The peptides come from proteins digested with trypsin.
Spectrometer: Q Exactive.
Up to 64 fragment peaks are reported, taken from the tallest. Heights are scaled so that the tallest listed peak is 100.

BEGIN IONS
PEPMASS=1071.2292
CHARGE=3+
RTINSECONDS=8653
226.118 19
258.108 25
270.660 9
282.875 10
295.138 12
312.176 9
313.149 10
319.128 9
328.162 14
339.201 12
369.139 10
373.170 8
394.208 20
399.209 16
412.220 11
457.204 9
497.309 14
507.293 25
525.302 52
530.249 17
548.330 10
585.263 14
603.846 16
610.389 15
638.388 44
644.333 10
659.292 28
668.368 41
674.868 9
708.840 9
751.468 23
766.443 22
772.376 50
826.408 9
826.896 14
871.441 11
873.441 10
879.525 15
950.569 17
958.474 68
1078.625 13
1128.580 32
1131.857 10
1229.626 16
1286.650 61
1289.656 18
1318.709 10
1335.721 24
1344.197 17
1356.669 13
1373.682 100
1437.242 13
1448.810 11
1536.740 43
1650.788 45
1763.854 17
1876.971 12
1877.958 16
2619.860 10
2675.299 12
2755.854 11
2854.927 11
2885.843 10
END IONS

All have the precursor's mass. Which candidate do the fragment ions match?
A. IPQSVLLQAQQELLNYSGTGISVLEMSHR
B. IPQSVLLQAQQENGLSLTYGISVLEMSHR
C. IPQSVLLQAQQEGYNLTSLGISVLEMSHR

Result: A, IPQSVLLQAQQELLNYSGTGISVLEMSHR.

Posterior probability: 0.95
Other candidates: PIQSVLLQAQQELLNYSGTGISVLEMSHR - 0.05
Fragment matches (top candidate):
226.12  PQ internal
258.11  QE internal
295.14  PQS-H2O internal
312.18  y2
313.15  PQS internal
328.16  QAQ internal
339.20  b3
399.21  y3
412.22  PQSV internal
457.20  AQQE internal
497.31  a5
507.29  b5-H2O
525.30  b5
530.25  y4
610.39  a6
638.39  b6
659.29  y5
751.47  b7
772.38  y6
871.44  y7
873.44  y16-H2O²⁺
879.53  b8
950.57  b9
958.47  y8
1078.63  b10
1128.58  y10
1229.63  y11
1286.65  y12
1318.71  b12-NH3
1335.72  b12
1344.20  y24²⁺
1373.68  y13
1437.24  y26²⁺
1448.81  b13
1536.74  y14
1650.79  y15
1763.85  y16
1876.97  y17